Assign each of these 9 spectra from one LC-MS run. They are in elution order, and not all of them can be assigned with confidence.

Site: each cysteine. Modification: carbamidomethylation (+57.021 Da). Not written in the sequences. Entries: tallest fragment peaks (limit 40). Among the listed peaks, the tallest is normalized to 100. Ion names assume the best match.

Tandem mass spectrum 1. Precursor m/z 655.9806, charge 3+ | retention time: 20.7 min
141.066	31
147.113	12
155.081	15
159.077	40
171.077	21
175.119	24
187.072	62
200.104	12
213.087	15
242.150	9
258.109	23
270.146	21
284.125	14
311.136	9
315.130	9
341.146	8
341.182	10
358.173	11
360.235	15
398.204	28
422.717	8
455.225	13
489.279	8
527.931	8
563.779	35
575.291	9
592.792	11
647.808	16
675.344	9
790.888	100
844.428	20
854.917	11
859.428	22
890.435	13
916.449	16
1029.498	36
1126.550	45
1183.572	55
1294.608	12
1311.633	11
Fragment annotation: 175.119 is y1 +R | 360.235 is y3 +GK | 489.279 is y4 +E | 675.344 is y6 +GE | 859.428 is y8 +PS | 916.449 is y9 +G | 1029.498 is y10 +P[Oxidation] | 1126.550 is y11 +P | 563.779 is y11++ | 1183.572 is y12 +G | 1311.633 is y13 +Q | 790.888 is y16++ +P[Oxidation]GV | 854.917 is y18++ +GA | 890.435 is y19++ +A | 187.072 is b2 +GE | 258.109 is b3 +A | 315.130 is b4 +G | 1294.608 is y13-NH3 | 647.808 is y13-NH3++ | 159.077 is a2 | 155.081 is int(GP) | 171.077 is int(P[Oxidation]G) | 200.104 is int(AGA) | 270.146 is int(P[Oxidation]GV) | 341.182 is int(AP[Oxidation]GV) | 398.204 is int(P[Oxidation]GVQ) | 455.225 is int(P[Oxidation]GVQG)
Rank 1: GEAGAP[Oxidation]GVQGPP[Oxidation]GPSGEEGKR
Est. probability: 70%
Other possibilities: something unlisted - 30%

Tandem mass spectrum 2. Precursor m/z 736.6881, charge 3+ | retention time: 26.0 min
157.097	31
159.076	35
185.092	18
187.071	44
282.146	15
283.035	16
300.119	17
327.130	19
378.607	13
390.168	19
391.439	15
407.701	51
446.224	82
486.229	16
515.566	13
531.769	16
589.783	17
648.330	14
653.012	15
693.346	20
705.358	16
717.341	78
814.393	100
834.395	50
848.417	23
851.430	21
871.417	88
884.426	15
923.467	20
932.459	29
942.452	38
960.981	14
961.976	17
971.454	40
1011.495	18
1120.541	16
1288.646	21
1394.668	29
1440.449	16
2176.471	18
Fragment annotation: 446.224 is y4 | 717.341 is y7 +P[Oxidation]GT | 814.393 is y8 +P | 407.701 is y8++ | 871.417 is y9 +G | 942.452 is y10 +A | 848.417 is y18++ | 932.459 is y20++ +PA | 960.981 is y21++ +G | 1011.495 is y22++ +T | 187.071 is b2 +GE | 1394.668 is b16 | 327.130 is b4-H2O | 1120.541 is b12-H2O | 159.076 is a2 | 300.119 is int(P[Oxidation]GE)
Rank 1: GETGPAGRP[Oxidation]GELGAAGPP[Oxidation]GTP[Oxidation]GEK
Est. probability: 35%
Other possibilities: something unlisted - 65%

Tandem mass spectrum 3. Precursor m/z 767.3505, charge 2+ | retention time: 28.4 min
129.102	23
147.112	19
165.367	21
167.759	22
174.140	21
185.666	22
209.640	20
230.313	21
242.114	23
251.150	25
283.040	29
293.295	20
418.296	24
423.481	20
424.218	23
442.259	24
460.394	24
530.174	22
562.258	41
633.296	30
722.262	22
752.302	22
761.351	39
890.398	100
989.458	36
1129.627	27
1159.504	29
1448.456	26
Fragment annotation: 562.258 is y5 | 633.296 is y6 +A | 761.351 is y7 +Q | 890.398 is y8 +E | 989.458 is y9 +V | 242.114 is b3-H2O
Rank 1: TASGPMVEQASQDGR
Est. probability: 90%
Formula: C60H100N20O25S
Taxon: Sparus aurata

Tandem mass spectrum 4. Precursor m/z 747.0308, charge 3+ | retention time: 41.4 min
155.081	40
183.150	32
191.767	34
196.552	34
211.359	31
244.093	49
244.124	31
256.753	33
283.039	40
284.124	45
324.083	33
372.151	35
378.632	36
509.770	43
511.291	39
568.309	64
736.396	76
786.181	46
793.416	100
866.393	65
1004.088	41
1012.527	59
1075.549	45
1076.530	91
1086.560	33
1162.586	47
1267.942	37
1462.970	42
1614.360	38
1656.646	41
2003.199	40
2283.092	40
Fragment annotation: 511.291 is y5 | 568.309 is y6 +G | 736.396 is y8 +PA | 793.416 is y9 +G | 509.770 is y11++ +PQ | 1075.549 is y12 +G | 1162.586 is y13 +S | 244.093 is b3 +GDA | 372.151 is b5 +GA
Rank 1: GDAGAP[Oxidation]GPGGPVGASGPQGPAGPP[Oxidation]GPK
Est. probability: 15%
Other possibilities: GDAGAPGP[Oxidation]GGPVGASGPQGPAGPP[Oxidation]GPK - 15%; something unlisted - 70%
Same sequence; the site is what is uncertain.

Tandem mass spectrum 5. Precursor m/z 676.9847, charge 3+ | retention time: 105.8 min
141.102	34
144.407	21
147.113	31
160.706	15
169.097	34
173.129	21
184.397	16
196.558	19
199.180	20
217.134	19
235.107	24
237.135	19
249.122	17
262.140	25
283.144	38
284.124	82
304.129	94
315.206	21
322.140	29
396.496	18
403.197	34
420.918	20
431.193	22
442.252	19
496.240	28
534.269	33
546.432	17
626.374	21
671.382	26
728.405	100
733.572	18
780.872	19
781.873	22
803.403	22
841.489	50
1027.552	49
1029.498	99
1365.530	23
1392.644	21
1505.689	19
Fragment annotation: 147.113 is y1 +K | 262.140 is y2 +D | 496.240 is y4 +SF | 803.403 is y7 +AHV | 1029.498 is y9 +PE | 1392.644 is y12 +DFT | 780.872 is y14++ +PA | 322.140 is b3 +ASY | 304.129 is b3-H2O | 284.124 is int(PAD) | 431.193 is int(FPAD) | 534.269 is int(PEAHV)
Rank 1: ASYFPADFTPEAHVSFDK
Est. probability: 90%
Formula: C95H129N21O29
Taxon: Sparus aurata

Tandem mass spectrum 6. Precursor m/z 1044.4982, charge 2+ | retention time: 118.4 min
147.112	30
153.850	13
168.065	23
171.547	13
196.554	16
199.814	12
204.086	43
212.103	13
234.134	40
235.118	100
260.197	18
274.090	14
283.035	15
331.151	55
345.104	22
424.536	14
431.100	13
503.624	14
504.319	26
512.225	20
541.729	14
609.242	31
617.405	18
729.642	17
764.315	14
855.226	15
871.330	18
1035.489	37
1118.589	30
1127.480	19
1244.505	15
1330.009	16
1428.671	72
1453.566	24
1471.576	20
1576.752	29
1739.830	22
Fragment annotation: 147.112 is y1 +K | 260.197 is y2 +I | 504.319 is y4 +ML | 617.405 is y5 +I | 1576.752 is y13 | 1739.830 is y14 +Y | 235.118 is b2 +HP | 512.225 is b4 +NY | 1127.480 is b9 | 1471.576 is b12 +DND | 331.151 is b3-H2O | 609.242 is b5-H2O | 1453.566 is b12-H2O | 1035.489 is precursor-H2O++ | 212.103 is int(PN) | 345.104 is int(DND)
Rank 1: HPNYN[Deamidated]SWNIDNDIMLIK
Est. probability: 60%
Other possibilities: HPNYNSWN[Deamidated]IDNDIMLIK - 20%; HPNYNSWNIDN[Deamidated]DIMLIK - 10%
Same sequence; the site is what is uncertain.

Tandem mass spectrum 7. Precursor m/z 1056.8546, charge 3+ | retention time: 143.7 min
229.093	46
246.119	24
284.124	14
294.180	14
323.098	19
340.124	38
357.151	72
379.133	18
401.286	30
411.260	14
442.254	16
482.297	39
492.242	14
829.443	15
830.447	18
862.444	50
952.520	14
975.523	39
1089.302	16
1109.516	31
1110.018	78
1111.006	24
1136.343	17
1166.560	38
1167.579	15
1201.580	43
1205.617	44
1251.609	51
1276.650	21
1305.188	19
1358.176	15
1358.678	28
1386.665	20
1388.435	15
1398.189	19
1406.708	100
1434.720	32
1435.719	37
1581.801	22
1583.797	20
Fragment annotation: 401.286 is y3 +IIR | 862.444 is y7 | 975.523 is y8 +I | 1205.617 is y10 +TE | 1276.650 is y11 +A | 1434.720 is y13 +GT | 1581.801 is y14 +F | 1109.516 is y20++ | 1201.580 is y22++ +AI | 1358.176 is y25++ +TLV | 1406.708 is y26++ +P | 229.093 is b2 +NN | 357.151 is b3 +Q | 1398.189 is y26-NH3++ | 340.124 is b3-NH3 | 1167.579 is b11-H2O | 411.260 is int(PTLV) | 482.297 is int(PTLVA) | 1110.018 is y20++ isotope | 1358.678 is y25++ isotope | 1435.719 is y13 isotope
Rank 1: NNQPTLVAIPDSSVEFGTATEISQMDIIR + a sodium ion in place of a proton (+21.982 Da) (site open)
Est. probability: 40%
Other possibilities: something unlisted - 60%

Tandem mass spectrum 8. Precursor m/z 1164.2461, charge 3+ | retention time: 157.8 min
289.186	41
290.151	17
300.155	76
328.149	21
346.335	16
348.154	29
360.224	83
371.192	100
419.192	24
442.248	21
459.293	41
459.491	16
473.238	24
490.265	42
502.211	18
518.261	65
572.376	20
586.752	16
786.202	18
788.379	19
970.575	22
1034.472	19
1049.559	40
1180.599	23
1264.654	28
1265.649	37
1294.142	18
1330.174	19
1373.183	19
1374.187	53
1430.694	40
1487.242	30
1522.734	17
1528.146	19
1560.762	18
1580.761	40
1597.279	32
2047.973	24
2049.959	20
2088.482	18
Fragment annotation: 289.186 is y3 +AAK | 360.224 is y4 +A | 459.293 is y5 +V | 572.376 is y6 +L | 1049.559 is y10 | 1264.654 is y12 +SQ | 1522.734 is y14 +EE | 2047.973 is y19 | 1294.142 is y24++ | 1373.183 is y26++ +SA | 1430.694 is y27++ +D | 1487.242 is y28++ +I | 1560.762 is y29++ +F | 300.155 is b3 +AVE | 371.192 is b4 +A | 518.261 is b5 +F | 490.265 is a5 | 348.154 is int(EAF) | 1265.649 is y12 isotope
Rank 1: AVEAFIDSAEVVVIGFLEGEESQGYQELVAAAK with a sodium ion in place of a proton (+21.982 Da); the site is not settled
Est. probability: 40%
Other possibilities: something unlisted - 60%

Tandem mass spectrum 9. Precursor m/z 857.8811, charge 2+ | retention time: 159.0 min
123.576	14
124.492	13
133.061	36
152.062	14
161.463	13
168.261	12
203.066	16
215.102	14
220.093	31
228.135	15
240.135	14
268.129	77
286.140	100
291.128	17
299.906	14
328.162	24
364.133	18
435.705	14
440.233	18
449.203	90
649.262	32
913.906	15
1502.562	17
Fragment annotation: 133.061 is y1 +N | 220.093 is y2 +S | 291.128 is y3 +A | 215.102 is b2 +[Formyl]-VS | 286.140 is b3 +A | 449.203 is b4 +Y | 203.066 is y2-NH3 | 268.129 is b3-H2O | 649.262 is b6-H2O | 228.135 is int(IN) | 328.162 is int(NNV)
Rank 1: [Formyl]-VSAYMSWINNVMASN
Est. probability: 40%
Other possibilities: something unlisted - 60%

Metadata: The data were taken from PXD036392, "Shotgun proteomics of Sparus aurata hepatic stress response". The sample was prepared from Sparus aurata. Experimental condition: material: liver; trial: overcrowding; time: 54 days. The sample was digested using trypsin. Source instrument: Q Exactive.